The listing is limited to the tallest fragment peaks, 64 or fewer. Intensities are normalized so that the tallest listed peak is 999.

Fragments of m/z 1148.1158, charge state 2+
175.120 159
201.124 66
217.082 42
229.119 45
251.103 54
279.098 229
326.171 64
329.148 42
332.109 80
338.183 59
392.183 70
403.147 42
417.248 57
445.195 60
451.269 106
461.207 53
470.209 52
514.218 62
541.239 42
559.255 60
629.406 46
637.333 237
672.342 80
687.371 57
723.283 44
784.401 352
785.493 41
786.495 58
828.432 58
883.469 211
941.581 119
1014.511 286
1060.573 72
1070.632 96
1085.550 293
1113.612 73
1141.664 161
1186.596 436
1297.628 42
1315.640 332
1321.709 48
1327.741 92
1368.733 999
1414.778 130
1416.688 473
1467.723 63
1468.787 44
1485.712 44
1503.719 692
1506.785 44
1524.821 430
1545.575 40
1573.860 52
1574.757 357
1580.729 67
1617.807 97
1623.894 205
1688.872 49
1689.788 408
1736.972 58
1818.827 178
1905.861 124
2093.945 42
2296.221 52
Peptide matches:
1. EMVGAALVGVPGTPVWNELVTR, fairly high, 90%
Chemical formula: C103H167N27O30S; Theoretical neutral mass: 2294.2093 Da; Precursor error: +3.4 ppm; Share of listed intensity explained: 23%; Bond coverage: 7 of 21; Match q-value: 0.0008; Protein match: 27 kDa antigen Cfp30B (SRIMR7_09965, A0ABY3YXH5); Residues the ladder does not order: E1-A6, P11-T13, P14-T21
What each peak is: [(175.120, "y1"), (470.209, "b5-H2O"), (559.255, "b6"), (672.342, "b7"), (828.432, "b9"), (1113.612, "y9"), (1368.733, "y12"), (1524.821, "y14"), (1623.894, "y15"), (1736.972, "y16")]

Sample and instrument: This one is from Streptomyces rimosus subsp. rimosus. The proteins had been digested by trypsin. MS used: Q Exactive HF. Processing: isotope clusters collapsed and converted to charge 1; other peaks left as measured.